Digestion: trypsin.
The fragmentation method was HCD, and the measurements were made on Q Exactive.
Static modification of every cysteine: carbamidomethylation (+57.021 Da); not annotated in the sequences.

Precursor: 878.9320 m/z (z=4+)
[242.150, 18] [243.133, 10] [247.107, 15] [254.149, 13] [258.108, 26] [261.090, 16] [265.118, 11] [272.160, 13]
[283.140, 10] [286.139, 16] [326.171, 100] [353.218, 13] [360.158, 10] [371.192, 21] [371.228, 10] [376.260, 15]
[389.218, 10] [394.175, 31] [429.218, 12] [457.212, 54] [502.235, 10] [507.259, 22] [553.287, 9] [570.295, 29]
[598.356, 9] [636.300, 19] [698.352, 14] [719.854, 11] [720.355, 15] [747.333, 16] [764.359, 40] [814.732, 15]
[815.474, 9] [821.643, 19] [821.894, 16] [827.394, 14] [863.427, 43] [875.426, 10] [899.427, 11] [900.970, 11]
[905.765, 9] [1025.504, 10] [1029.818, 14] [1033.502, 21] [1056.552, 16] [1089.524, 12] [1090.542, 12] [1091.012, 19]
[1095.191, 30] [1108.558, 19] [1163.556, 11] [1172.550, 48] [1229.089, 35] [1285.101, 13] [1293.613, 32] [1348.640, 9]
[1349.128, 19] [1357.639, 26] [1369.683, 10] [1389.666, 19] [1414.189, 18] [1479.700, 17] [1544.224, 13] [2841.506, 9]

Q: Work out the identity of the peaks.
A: [(394.175, "y3 +CSK"), (507.259, "y4 +L"), (636.300, "y5 +E"), (764.359, "y6 +Q"), (863.427, "y7 +V"), (553.287, "y9++ +NK"), (719.854, "y12++ +FGE"), (1033.502, "y17++"), (1091.012, "y18++ +D"), (1172.550, "y19++ +Y"), (1229.089, "y20++ +I"), (1293.613, "y21++ +E"), (1357.639, "y22++ +Q"), (1414.189, "y23++ +L"), (1479.700, "y24++ +M"), (1544.224, "y25++ +E"), (1029.818, "y25+++"), (1095.191, "y27+++ +PV"), (821.643, "y27++++"), (747.333, "y6-NH3"), (1285.101, "y21-NH3++"), (1348.640, "y22-H2O++"), (1349.128, "y22-NH3++"), (242.150, "int LQ"), (243.133, "int EI"), (258.108, "int QE"), (261.090, "int EM"), (326.171, "int PVE"), (360.158, "int VEM"), (371.192, "int LQE"), (457.212, "int PVEM"), (502.235, "int EMLQ"), (570.295, "int PVEML"), (698.352, "int PVEMLQ"), (720.355, "y12++ iso1"), (821.894, "y27++++ iso1")]

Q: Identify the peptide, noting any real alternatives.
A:
1. TKPVEMLQEIYDENIRDFGENKVQELCSK | near certain